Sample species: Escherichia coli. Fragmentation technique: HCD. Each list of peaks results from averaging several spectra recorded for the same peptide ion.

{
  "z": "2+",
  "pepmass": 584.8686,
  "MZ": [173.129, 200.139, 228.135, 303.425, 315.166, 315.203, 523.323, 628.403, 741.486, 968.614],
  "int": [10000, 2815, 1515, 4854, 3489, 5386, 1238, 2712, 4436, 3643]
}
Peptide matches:
1) TVNIISILPAK (confidence 99%)
Mods: none | Elemental formula: C54H97N13O15 | Theoretical neutral mass: 1167.7227 Da | Explained intensity: 88% | Backbone bonds with an ion: 5 of 10 | Organism: Escherichia coli | Order taken from the database: T1-V2, S6-L8, P9-K11
Fragment matches: 173.13 [a2]; 200.14 [y2-H2O]; 228.14 [internal-NI]; 315.17 [b3]; 315.20 [y3]; 523.32 [b5-H2O]; 628.40 [y6]; 741.49 [y7]; 968.61 [y9]